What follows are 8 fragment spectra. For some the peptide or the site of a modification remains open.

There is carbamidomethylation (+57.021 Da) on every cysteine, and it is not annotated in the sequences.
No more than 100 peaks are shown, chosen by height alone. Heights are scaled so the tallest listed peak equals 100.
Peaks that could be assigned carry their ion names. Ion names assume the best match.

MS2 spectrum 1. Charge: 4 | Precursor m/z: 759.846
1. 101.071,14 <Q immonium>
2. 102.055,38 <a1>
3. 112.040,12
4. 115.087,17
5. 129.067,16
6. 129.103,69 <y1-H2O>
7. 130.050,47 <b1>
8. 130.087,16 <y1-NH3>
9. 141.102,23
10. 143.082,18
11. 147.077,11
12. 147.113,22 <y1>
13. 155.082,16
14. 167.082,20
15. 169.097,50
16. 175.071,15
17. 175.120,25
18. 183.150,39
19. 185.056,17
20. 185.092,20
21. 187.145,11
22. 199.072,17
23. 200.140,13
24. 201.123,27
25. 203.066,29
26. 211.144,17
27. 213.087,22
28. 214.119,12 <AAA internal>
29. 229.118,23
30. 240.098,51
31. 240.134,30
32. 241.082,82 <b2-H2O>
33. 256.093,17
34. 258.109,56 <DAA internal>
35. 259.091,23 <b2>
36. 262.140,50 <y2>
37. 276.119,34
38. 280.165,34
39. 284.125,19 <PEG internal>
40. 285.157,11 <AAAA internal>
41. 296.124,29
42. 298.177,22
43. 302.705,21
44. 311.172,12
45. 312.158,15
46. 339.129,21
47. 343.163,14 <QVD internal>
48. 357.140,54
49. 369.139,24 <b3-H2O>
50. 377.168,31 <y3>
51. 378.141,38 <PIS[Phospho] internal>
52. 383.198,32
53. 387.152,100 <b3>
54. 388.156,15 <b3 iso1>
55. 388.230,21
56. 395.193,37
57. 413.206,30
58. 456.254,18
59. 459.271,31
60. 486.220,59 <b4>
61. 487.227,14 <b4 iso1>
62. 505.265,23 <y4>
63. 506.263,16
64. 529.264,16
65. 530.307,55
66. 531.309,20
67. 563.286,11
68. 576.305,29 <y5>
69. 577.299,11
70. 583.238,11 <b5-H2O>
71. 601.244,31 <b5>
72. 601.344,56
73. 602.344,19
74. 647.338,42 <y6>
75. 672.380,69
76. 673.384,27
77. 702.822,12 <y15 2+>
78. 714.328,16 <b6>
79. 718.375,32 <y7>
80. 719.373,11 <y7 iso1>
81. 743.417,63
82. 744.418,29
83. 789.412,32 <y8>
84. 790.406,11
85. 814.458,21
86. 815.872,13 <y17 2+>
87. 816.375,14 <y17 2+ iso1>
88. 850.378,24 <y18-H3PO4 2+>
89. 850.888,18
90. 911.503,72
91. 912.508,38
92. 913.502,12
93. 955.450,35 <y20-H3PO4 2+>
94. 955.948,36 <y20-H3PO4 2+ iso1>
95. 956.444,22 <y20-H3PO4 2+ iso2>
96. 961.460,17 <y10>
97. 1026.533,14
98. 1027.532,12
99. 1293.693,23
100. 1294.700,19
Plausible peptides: {"[Acetyl]-SEQVDLTTIPIS[Phospho]PEGGNTNGDAAAAKDDK": 0.99}
Elemental formula: C122H199N34O54P
Matched intensity: 42%
Bonds covered: 17 of 28
From protein: Eukaryotic translation initiation factor 4E (NCU02076, Q7SEY8)
Taxon: Neurospora crassa
Measured neutral mass: 3035.355 Da

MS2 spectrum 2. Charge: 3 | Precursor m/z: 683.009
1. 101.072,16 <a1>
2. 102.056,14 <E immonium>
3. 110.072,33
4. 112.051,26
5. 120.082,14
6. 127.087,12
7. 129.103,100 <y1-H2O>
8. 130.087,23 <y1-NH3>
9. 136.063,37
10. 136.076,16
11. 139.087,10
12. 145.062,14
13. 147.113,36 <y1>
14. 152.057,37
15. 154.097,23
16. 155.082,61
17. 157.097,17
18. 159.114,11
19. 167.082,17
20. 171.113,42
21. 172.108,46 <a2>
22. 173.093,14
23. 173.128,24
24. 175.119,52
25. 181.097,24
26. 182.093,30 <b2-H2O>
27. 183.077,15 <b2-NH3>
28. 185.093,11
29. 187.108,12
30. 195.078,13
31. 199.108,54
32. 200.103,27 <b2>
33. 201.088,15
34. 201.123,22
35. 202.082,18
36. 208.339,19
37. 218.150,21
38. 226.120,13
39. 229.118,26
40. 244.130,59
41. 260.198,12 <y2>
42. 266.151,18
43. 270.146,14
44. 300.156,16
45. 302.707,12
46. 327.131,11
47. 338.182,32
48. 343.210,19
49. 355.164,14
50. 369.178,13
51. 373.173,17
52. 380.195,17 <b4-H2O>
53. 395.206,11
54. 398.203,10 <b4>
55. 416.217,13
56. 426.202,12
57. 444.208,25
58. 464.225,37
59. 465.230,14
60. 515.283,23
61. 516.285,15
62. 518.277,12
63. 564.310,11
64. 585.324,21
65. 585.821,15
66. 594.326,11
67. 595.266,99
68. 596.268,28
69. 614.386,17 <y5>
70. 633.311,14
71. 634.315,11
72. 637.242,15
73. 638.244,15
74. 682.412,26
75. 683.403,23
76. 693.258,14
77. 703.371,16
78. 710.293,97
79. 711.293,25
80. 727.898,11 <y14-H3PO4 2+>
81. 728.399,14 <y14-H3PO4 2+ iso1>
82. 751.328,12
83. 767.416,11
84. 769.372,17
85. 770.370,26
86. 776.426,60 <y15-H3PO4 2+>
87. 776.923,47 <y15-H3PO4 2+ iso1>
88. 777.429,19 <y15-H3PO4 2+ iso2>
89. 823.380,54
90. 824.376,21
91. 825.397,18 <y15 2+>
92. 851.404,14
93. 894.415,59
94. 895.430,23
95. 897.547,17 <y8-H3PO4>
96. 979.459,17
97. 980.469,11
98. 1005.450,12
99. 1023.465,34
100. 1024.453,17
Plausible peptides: {"QAPTPPSSQSATIS[Phospho]PEKLK": 0.70, "QAPTPPSSQSAT[Phospho]ISPEKLK": 0.10}
Too few site-determining ions to place the modification firmly.
From protein: Vps72/YL1 C-terminal domain-containing protein (NCU06453, Q7RYW5)
Taxon: Neurospora crassa
Measured neutral mass: 2046.005 Da

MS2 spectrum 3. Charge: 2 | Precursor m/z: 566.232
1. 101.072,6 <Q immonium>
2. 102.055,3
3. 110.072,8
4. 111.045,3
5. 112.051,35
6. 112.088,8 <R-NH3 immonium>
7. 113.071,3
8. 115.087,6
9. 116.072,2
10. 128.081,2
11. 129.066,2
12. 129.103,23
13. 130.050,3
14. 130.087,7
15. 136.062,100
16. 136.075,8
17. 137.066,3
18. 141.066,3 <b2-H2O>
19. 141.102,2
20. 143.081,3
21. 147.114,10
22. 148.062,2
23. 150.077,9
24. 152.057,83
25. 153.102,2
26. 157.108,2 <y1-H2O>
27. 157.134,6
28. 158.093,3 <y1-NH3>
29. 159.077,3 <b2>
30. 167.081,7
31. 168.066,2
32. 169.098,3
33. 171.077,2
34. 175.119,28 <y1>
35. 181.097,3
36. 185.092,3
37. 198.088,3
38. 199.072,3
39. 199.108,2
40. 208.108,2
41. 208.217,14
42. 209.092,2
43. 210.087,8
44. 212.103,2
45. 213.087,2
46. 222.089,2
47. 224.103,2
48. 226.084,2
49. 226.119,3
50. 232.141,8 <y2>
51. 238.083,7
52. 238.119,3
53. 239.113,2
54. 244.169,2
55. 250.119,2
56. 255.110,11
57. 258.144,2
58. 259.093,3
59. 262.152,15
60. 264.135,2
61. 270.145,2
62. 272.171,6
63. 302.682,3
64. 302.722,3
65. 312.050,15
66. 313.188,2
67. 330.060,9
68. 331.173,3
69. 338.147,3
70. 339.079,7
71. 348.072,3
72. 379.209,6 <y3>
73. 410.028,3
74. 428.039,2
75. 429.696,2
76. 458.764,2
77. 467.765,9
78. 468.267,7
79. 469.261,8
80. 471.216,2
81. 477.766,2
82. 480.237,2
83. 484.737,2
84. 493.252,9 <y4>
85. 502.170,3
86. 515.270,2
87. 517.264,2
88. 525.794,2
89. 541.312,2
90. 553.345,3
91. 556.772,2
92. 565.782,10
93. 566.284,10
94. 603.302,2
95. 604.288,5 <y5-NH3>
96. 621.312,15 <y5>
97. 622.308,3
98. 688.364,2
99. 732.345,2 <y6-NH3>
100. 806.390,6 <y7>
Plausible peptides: {"GTS[Phospho]GQQNFGR": 0.75, "GT[Phospho]SGQQNFGR": 0.15}
Too few site-determining ions to place the modification firmly.
From protein: Dim2-associated protein 1 (dap-1, V5IMT0)
Taxon: Neurospora crassa
Measured neutral mass: 1130.449 Da

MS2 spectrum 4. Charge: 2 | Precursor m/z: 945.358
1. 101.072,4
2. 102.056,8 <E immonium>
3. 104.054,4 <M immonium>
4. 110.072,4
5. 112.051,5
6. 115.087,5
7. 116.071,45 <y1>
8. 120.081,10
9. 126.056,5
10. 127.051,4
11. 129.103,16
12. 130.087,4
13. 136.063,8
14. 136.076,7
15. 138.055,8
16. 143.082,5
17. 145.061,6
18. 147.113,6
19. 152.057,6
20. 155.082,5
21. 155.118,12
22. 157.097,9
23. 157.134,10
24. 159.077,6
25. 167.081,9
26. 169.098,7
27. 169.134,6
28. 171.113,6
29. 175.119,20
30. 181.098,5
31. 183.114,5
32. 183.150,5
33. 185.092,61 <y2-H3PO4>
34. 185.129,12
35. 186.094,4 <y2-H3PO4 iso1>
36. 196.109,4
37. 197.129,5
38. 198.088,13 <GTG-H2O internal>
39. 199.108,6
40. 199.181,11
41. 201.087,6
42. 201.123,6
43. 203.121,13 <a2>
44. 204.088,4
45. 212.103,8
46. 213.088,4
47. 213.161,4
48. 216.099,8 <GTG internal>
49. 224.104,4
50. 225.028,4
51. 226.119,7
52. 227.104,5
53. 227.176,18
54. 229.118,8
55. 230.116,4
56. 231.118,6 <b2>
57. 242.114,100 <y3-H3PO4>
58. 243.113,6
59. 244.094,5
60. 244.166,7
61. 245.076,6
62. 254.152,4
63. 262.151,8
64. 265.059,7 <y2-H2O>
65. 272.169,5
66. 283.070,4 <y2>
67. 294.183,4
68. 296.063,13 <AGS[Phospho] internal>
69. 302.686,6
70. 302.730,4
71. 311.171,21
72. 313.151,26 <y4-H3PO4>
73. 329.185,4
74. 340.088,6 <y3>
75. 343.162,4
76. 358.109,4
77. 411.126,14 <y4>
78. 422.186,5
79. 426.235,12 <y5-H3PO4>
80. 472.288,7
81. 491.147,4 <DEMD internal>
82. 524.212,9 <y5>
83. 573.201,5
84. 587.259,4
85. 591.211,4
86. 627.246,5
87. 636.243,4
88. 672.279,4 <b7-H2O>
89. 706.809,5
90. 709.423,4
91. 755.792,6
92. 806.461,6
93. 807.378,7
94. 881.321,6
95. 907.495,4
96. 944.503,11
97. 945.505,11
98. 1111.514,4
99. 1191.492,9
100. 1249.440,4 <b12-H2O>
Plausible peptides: {"VMGTGDEMDEDSVLAGS[Phospho]P": 0.90}
Elemental formula: C72H117N18O35PS2
Matched intensity: 41%
Bonds covered: 6 of 17
From protein: Uncharacterized protein (NCU00279, Q7RZT5)
Taxon: Neurospora crassa
Measured neutral mass: 1888.701 Da

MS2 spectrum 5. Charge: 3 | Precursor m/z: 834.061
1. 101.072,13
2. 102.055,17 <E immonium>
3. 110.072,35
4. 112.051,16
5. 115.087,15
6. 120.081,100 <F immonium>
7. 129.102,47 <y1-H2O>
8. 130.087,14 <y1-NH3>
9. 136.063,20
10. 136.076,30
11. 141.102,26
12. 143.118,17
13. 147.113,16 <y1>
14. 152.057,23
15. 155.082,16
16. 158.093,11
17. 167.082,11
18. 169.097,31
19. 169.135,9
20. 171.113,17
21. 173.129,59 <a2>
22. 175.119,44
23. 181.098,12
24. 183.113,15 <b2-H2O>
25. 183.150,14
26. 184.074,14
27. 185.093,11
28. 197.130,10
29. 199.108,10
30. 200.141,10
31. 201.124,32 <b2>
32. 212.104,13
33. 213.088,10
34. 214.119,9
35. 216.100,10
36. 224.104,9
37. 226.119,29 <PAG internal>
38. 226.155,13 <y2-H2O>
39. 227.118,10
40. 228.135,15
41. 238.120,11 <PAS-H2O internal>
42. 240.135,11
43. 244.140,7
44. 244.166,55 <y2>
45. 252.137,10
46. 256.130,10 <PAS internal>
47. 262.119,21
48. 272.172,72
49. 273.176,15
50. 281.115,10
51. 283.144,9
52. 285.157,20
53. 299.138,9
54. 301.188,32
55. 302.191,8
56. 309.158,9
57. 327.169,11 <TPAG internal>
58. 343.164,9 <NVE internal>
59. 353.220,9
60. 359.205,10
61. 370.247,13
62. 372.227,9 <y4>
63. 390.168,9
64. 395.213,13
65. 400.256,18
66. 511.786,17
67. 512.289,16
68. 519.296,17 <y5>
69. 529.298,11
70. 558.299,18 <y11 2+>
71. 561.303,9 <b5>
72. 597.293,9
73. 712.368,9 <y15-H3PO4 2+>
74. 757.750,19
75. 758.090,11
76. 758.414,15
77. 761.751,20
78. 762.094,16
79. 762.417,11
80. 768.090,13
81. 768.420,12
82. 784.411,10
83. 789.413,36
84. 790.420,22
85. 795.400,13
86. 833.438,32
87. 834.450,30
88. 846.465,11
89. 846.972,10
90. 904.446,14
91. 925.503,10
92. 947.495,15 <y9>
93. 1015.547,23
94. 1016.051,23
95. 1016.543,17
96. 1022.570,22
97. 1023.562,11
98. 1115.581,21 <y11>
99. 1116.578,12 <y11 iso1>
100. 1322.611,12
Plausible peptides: {"SIFNVESTTPAGT[Phospho]PASNNIFGAPK": 0.65, "SIFNVESTT[Phospho]PAGTPASNNIFGAPK": 0.15}
Too few site-determining ions to place the modification firmly.
Measured neutral mass: 2499.161 Da

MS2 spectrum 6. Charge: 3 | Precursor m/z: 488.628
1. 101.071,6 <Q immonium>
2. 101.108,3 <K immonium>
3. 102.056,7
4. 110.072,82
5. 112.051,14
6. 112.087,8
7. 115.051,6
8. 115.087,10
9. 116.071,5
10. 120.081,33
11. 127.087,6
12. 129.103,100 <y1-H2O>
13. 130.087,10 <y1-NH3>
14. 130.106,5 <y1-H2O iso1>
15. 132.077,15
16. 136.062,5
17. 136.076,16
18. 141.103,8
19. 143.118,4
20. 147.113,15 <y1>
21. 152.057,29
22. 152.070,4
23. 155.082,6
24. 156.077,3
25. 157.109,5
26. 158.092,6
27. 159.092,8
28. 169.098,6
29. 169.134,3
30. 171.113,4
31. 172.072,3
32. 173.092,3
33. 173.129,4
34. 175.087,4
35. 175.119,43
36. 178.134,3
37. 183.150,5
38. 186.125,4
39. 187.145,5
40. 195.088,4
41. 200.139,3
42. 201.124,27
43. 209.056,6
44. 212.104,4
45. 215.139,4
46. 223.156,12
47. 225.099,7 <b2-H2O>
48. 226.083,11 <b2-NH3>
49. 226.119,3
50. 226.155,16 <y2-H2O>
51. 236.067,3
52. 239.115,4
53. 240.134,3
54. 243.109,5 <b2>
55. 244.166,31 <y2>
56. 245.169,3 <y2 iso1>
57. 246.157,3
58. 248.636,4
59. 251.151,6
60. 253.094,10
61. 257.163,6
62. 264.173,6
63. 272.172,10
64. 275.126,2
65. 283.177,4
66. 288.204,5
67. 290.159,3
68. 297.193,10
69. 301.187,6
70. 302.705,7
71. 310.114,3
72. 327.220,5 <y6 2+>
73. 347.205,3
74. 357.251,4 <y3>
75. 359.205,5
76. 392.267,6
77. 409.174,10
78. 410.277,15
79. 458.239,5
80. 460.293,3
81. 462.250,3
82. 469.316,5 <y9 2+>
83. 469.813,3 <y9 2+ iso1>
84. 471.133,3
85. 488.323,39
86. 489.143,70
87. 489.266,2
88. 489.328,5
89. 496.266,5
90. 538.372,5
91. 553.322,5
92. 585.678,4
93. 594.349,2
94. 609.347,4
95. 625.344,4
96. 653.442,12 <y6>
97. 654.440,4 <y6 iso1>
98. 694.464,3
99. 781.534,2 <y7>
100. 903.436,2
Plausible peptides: {"NQNGLGVKPAKLPK": 0.90}
Elemental formula: C65H114N20O18
Matched intensity: 25%
Bonds covered: 7 of 13
From protein: Delta-12 fatty acid desaturase (ods, Q7S463)
Taxon: Neurospora crassa
Measured neutral mass: 1462.862 Da

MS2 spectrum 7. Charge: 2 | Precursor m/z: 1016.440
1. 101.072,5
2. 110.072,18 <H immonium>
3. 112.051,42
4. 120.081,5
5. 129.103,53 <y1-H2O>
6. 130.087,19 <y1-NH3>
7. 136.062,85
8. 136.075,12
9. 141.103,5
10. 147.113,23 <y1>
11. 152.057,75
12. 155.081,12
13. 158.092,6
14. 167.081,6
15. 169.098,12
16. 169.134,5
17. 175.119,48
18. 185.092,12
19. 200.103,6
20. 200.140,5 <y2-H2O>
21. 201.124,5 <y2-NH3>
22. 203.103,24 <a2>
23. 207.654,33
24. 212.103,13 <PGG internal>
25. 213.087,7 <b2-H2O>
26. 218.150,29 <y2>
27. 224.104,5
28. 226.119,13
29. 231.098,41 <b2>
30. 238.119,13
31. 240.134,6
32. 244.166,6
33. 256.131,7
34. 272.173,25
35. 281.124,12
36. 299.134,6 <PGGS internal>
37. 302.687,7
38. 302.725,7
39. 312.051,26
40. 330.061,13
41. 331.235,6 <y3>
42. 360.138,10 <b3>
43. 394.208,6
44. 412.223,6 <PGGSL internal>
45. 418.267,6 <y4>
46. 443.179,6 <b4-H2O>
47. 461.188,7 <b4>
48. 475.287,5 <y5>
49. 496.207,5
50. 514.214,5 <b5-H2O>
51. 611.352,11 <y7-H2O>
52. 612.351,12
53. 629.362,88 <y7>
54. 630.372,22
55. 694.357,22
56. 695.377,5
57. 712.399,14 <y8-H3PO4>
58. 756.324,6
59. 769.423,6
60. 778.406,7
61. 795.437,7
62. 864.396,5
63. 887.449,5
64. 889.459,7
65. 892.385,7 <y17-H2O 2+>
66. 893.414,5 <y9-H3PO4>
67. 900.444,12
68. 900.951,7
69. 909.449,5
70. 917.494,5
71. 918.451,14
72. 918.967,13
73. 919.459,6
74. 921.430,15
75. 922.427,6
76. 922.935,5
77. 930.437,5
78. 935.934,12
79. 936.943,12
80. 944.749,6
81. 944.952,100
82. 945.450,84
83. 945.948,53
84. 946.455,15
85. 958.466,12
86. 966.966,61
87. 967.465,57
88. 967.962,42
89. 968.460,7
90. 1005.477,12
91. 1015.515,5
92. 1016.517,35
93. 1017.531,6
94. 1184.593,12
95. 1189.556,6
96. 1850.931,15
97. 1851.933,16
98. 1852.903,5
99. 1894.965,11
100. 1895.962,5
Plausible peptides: {"TEETATSAHLT[Phospho]T[Phospho]PGGSLAK": 0.40, "TEETATS[Phospho]AHLTT[Phospho]PGGSLAK": 0.40, "TEETAT[Phospho]SAHLTT[Phospho]PGGSLAK": 0.10}
Too few site-determining ions to place the modification firmly.
From protein: Erythromycin esterase (NCU00222, U9W362)
Taxon: Neurospora crassa
Measured neutral mass: 2030.865 Da

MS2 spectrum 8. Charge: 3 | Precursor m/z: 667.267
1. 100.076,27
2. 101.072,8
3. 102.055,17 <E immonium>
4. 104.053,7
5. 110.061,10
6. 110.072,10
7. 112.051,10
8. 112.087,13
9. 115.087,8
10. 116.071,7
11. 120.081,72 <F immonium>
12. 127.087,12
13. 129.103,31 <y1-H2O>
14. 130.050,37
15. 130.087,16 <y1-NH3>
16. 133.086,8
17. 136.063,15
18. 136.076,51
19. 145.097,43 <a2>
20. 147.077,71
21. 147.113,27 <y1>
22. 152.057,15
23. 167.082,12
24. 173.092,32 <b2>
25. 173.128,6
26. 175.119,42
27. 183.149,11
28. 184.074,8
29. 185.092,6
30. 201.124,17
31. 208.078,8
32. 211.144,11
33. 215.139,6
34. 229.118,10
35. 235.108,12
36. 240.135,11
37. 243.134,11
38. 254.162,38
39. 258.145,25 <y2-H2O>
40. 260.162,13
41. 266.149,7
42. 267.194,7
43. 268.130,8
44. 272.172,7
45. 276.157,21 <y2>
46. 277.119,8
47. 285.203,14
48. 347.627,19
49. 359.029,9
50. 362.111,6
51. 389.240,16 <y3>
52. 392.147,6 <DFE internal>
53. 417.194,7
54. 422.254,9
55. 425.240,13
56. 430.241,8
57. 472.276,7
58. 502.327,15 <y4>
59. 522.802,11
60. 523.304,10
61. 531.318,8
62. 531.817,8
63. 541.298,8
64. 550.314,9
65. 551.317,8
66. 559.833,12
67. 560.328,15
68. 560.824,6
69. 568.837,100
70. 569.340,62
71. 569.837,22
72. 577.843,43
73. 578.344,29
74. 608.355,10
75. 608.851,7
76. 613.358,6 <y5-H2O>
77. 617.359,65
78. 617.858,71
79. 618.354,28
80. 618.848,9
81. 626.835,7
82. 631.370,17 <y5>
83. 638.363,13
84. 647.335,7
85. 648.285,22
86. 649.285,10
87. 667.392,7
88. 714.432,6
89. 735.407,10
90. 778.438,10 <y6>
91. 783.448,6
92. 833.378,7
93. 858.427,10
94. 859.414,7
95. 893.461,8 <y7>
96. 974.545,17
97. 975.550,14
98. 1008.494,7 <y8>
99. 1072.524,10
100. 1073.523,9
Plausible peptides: {"ATPS[Phospho]TTDS[Phospho]ADDFELLEK": 0.25, "ATPST[Phospho]TDS[Phospho]ADDFELLEK": 0.20, "ATPSTT[Phospho]DS[Phospho]ADDFELLEK": 0.20, "ATPS[Phospho]TT[Phospho]DSADDFELLEK": 0.10}
Too few site-determining ions to place the modification firmly.
Measured neutral mass: 1998.779 Da

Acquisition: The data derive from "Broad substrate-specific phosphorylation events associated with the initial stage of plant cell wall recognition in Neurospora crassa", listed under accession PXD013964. The biological material was derived from Neurospora crassa. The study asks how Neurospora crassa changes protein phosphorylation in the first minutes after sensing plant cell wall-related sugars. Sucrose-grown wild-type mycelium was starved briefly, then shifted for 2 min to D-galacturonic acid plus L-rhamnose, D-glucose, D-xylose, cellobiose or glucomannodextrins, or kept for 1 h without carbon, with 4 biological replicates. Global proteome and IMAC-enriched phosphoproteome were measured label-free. The protein sample was treated with trypsin for digestion. Acquisition was done on Q Exactive.